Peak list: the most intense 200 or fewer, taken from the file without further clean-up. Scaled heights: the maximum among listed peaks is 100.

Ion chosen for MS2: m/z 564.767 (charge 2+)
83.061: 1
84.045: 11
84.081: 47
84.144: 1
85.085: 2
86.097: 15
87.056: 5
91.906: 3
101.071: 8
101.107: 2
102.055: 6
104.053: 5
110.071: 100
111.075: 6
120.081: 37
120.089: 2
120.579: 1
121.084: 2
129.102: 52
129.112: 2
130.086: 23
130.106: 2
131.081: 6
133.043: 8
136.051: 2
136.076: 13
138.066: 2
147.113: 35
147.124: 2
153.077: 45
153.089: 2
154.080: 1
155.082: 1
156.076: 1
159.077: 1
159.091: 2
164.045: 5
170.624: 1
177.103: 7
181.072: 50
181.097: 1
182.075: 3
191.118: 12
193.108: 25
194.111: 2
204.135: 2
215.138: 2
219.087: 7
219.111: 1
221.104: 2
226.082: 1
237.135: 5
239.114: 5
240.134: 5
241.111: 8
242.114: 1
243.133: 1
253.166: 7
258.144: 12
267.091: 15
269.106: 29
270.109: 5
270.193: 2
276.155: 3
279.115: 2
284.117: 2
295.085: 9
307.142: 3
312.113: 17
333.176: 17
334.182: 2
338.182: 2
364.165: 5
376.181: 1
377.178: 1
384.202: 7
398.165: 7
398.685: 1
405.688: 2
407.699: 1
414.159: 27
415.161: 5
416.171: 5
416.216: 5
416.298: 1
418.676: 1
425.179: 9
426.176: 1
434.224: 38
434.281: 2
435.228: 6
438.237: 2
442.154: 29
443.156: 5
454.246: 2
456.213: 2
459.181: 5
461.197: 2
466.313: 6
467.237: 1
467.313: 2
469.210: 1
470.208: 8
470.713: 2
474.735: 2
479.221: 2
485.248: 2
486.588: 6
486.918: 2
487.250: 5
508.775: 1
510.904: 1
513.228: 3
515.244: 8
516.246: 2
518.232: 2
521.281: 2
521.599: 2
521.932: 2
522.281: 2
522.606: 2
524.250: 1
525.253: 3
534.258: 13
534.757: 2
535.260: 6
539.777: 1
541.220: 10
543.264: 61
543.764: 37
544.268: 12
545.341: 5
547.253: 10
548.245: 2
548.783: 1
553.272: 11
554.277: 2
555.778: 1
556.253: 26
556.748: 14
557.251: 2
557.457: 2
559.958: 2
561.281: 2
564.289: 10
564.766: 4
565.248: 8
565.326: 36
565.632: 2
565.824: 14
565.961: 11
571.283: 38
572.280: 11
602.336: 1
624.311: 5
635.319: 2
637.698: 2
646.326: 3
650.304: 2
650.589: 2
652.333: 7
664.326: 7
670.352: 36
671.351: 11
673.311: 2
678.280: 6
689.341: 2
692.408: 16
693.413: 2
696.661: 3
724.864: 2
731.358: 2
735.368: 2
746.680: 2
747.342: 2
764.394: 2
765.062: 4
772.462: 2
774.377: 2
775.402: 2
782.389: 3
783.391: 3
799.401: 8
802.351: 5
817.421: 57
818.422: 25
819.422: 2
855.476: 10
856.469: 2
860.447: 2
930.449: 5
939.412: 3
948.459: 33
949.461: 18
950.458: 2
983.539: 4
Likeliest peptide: (carb)-HMFVHTGEK - 0.99
Elemental formula: C49H73N15O14S
Monoisotopic mass: 1127.5182 Da
Explained intensity: 52%
Bond coverage: 8 of 8
Taxon: Homo sapiens
Neutral mass: 1127.519 Da
Peaks accounted for: immonium E-H2O (84.045) | immonium K-NH3 (84.081) | immonium K-NH3 iso1 (85.085) | immonium K (101.107) | immonium E (102.055) | immonium M (104.053) | immonium H (110.071) | immonium H iso1 (111.075) | immonium F (120.081) | immonium F iso1 (121.084) | y1-H2O (129.102) | y1-NH3 (130.086) | y1-H2O iso1 (130.106) | int. TG-CO (131.081) | y1 (147.113) | a1 (153.077) | a1 iso1 (154.080) | int. TG (159.077) | b1 (181.072) | b1 iso1 (182.075) | int. HT-H2O (221.104) | int. VH (237.135) | int. HT (239.114) | y2-H2O (258.144) | y2 (276.155) | int. MF (279.115) | a2 (284.117) | b2 (312.113) | y3 (333.176) | y3 iso1 (334.182) | int. VHT (338.182) | int. FVH (384.202) | b6²⁺ (398.685) | y4-H2O (416.216) | int. HTGE (425.179) | y4 (434.224) | y4 iso1 (435.228) | b3 (459.181) | y8²⁺ (474.735) | int. FVHT (485.248) | int. MFVH (515.244) | int. MFVH iso1 (516.246) | y5-H2O (553.272) | y5-H2O iso1 (554.277) | p-NH3²⁺ (556.253) | p²⁺ (564.766) | y5 (571.283) | y6 (670.352) | y6 iso1 (671.351) | y7 (817.421) | y7 iso1 (818.422) | y7 iso2 (819.422) | y8-H2O (930.449) | y8 (948.459) | y8 iso1 (949.461) | y8 iso2 (950.458)

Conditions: Sample source (organism): Homo sapiens. Experimental condition: strain: U2OS; treatment: hydroxyurea; time: 24 h; extract: His10-SUMO-2 conjugate purification (denaturing). The protease here was trypsin. MS2 fragmentation method: HCD.